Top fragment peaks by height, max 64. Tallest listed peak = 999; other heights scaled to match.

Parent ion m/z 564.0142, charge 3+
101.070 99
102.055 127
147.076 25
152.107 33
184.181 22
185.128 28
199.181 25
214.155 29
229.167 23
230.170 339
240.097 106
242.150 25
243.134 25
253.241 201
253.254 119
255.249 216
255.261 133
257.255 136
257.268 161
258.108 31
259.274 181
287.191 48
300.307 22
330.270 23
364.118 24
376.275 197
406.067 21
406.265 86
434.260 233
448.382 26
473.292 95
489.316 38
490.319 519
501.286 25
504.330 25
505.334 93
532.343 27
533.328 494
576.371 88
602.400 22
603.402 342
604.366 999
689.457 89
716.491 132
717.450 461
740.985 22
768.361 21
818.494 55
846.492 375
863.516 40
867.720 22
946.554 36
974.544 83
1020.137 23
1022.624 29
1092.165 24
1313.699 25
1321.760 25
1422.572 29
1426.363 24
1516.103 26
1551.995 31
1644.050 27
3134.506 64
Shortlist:
* [TMT6plex]-GFVALEQLLNK[TMT6plex] (high)
PTMs: a TMT 6/10/11-plex tag on the N-terminus and a TMT 6/10/11-plex tag on K11
Calculated monoisotopic mass: 1689.0231 Da
Mass error: -1.4 ppm
Explained intensity: 73%
Precursor neutral mass: 1689.021 Da
Peak assignments: 101.070 -> imm(Q); 102.055 -> imm(E); 185.128 -> int. AL; 214.155 -> int. QL-CO; 230.170 -> intact tag; 240.097 -> int. EQ-H2O; 242.150 -> int. QL; 243.134 -> int. LE; 258.108 -> int. EQ; 287.191 -> b1; 376.275 -> y1; 406.265 -> a2; 434.260 -> b2; 473.292 -> y2-NH3; 490.319 -> y2; 505.334 -> a3; 533.328 -> b3; 576.371 -> a4; 603.402 -> y3; 604.366 -> b4; 689.457 -> a5; 716.491 -> y4; 717.450 -> b5; 818.494 -> a6; 846.492 -> b6; 946.554 -> a7; 974.544 -> b7

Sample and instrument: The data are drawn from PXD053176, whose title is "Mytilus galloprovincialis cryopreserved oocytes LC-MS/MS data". Sample from Mytilus galloprovincialis. Experimental condition: material: oocytes; multiplexed conditions: seawater control, DMSO 1.5 M, ethylene glycol 1.5 M, each cryoprotectant with flash freezing or monitored slow freezing; fraction: 8. Proteolytic enzyme: trypsin. MS/MS acquired on LTQ Orbitrap Elite.